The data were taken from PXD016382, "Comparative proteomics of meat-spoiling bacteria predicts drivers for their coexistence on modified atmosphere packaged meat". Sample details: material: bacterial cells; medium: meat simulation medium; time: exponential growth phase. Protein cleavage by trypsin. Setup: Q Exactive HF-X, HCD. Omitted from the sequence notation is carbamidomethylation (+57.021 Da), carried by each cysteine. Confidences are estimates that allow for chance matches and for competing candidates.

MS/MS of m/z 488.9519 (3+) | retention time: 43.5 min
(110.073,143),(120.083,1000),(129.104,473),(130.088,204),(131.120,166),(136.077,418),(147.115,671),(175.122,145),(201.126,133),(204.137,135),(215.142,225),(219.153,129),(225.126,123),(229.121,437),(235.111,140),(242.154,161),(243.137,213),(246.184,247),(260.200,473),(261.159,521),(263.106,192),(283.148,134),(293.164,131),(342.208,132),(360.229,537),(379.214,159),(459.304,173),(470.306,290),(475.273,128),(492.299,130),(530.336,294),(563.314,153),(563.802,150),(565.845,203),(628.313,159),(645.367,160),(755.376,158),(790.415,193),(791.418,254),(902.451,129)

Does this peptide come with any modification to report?
No.

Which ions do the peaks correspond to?
m/z 110.073: imm. H
m/z 129.104: y1-H2O
m/z 130.088: y1-NH3
m/z 147.115: y1
m/z 204.137: y2
m/z 225.126: b2-NH3
m/z 242.154: b2
m/z 261.159: y3
m/z 360.229: y4
m/z 379.214: b3
m/z 459.304: y5
m/z 475.273: b4-NH3
m/z 492.299: b4
m/z 530.336: y6
m/z 645.367: y7

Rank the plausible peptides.
QLHIINTDAVVGGK
Confidence: 99%
Runners-up: none

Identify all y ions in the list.
y1, y2, y3, y4, y5, y6 and y7.